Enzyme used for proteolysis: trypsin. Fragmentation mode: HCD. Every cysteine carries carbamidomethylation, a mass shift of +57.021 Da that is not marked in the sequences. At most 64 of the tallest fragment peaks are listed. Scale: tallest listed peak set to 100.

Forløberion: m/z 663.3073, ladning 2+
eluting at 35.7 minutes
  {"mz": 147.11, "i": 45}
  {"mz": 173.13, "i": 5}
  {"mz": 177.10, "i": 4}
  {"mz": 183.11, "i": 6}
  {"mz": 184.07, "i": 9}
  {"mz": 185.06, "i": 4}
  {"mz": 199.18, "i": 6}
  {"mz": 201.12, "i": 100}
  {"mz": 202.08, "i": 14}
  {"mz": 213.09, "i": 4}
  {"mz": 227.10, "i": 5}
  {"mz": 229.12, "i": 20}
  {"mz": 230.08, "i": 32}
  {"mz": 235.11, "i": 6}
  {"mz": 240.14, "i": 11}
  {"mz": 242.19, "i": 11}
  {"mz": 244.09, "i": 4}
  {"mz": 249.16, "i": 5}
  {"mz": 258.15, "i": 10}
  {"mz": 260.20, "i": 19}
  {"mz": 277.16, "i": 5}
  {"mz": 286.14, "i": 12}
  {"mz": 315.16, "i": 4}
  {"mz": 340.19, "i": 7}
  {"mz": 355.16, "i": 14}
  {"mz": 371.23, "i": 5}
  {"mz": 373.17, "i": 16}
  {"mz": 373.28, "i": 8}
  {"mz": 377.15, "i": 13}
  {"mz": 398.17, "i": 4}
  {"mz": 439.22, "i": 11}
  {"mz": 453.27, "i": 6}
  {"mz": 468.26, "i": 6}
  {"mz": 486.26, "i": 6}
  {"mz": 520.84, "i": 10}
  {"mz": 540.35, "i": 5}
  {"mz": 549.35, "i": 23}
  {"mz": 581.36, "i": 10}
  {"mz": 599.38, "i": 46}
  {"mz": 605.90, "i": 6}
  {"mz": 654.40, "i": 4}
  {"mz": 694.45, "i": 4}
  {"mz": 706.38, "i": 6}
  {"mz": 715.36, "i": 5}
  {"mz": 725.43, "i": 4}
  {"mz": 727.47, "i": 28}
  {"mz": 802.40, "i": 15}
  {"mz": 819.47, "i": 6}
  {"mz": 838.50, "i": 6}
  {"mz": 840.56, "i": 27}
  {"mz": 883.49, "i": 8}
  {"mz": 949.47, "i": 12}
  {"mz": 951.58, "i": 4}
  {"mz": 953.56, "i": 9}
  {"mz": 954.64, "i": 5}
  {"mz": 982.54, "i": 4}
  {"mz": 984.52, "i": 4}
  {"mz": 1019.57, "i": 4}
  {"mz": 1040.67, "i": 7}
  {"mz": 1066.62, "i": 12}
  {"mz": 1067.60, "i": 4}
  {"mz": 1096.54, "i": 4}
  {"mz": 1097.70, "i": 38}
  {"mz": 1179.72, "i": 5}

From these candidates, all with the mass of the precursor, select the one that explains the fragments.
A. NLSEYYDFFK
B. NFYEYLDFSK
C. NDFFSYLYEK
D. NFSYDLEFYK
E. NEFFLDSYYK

NDFFSYLYEK, choice C. Matched fragment ions of the b and y series: 2 for A, 1 for B, 8 for C, 1 for D and 2 for E.

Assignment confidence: 0.99
Annotation:
147.11 → y(1)
439.22 → y(3)
715.36 → y(5)
802.40 → y(6)
949.47 → y(7)
1096.54 → y(8)
230.08 → b(2)
377.15 → b(3)
258.15 → y(2)-H2O
202.08 → a(2)
398.17 → internal FSY
Probably co-isolated: DIGSLLKPEILK [z=2] - b(2) 229.12, y(2) 260.20, b(3) 286.14, b(4) 373.17, y(3) 373.28, b(5) 486.26, y(5) 599.38, y(6) 727.47, y(7) 840.56, y(9) 1040.67, b(10) 1066.62